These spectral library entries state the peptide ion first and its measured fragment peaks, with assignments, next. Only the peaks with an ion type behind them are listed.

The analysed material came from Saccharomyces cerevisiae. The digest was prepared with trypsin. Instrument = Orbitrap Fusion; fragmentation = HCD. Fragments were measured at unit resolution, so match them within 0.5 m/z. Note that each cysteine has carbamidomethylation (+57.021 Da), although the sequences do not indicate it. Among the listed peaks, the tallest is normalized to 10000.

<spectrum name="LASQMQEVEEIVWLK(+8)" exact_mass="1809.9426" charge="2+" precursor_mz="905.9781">
<mz>137.06 155.06 157.05 158.97 185.13 244.11 268.15 272.10 382.23 400.11 454.26 514.27 531.22 553.27 554.19 659.24 666.34 770.27 795.28 924.54 925.50 1023.59 1024.53 1152.57 1153.62</mz>
<ab>2888 3459 4177 3445 8330 1521 4512 3662 2214 3462 10000 1821 1813 6929 2590 1648 2712 1669 2668 6060 4102 5171 3010 3882 3494</ab>
<ion>"y(1)-H2O+" "y(1)+" "a(2)+" "imm. W" "b(2)+" "a(3)+" "y(2)+" "b(3)+" "b(4)-H2O+" "b(4)+" "y(3)+" "b(5)-NH3+" "b(5)+" "y(4)+" "y(4)+ isotope" "b(6)+" "y(5)+" "b(7)-H2O+" "y(6)+" "y(7)+" "y(7)+ isotope" "y(8)+" "y(8)+ isotope" "y(9)+" "y(9)+ isotope"</ion>
</spectrum>
How sure: 0.99